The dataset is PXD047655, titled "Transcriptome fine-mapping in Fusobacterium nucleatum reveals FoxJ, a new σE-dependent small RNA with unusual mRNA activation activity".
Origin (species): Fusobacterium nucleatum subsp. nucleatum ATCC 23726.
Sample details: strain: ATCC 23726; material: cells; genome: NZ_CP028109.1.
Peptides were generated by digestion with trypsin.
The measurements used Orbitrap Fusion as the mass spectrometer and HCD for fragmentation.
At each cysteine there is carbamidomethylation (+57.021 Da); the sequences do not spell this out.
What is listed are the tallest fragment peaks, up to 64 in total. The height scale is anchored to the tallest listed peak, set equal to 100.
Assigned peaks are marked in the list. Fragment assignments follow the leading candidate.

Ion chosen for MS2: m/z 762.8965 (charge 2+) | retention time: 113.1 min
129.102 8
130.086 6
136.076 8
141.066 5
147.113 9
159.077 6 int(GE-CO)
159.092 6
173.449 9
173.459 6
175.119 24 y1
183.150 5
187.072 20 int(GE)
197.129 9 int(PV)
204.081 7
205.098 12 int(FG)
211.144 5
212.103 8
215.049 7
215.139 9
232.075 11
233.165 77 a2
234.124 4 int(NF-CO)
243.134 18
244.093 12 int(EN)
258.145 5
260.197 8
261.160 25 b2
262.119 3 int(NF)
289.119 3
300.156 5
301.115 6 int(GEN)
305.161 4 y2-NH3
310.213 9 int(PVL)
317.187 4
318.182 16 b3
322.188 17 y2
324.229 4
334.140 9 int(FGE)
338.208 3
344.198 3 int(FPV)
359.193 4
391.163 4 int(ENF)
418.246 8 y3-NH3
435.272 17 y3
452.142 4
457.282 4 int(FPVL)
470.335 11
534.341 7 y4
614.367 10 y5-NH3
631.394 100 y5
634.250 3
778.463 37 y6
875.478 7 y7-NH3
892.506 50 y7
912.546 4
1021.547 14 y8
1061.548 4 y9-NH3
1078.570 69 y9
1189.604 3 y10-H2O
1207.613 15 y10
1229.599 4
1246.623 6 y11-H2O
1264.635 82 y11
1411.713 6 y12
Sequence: LFGEGENFPVLFR - 0.99
Modified residues: none
Molecular formula: C73H105N17O19
Calculated mass: 1523.7773 Da
Cleavages seen: 12 of 12
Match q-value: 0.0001
Stretches of unproven order: none